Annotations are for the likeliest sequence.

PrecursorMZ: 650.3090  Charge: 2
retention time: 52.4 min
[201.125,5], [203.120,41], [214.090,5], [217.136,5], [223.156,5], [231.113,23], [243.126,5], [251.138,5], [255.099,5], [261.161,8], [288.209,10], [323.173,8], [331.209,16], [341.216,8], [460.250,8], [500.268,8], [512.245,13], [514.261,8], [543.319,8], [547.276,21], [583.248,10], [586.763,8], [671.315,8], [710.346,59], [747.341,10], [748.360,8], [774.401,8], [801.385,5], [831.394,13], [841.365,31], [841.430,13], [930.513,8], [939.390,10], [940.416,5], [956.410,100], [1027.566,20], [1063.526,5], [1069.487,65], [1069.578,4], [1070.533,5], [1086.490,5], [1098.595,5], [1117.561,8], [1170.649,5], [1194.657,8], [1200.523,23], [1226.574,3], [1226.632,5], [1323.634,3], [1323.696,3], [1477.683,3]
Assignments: 331.21 = y3 +GVR; 460.25 = y4 +E; 547.28 = y5 +S; 710.35 = y6 +Y; 841.37 = y7 +M; 956.41 = y8 +D; 1069.49 = y9 +I; 1200.52 = y10 +M; 231.11 = b2 +VM; 939.39 = y8-NH3; 203.12 = a2
Suggested sequence: VMIDMYSEGVR
Match confidence: 99%
Other candidates: nothing close
Calculated mass: 1298.5999 Da
Error: +2.7 ppm
Matched intensity: 59%
Backbone bonds with an ion: 8 of 10
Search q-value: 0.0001
Precursor neutral mass: 1298.603 Da

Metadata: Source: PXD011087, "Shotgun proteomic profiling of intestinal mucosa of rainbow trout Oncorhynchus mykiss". Sampled organism(s): Oncorhynchus mykiss. Proteins were cut into peptides with trypsin. Run on TripleTOF 5600.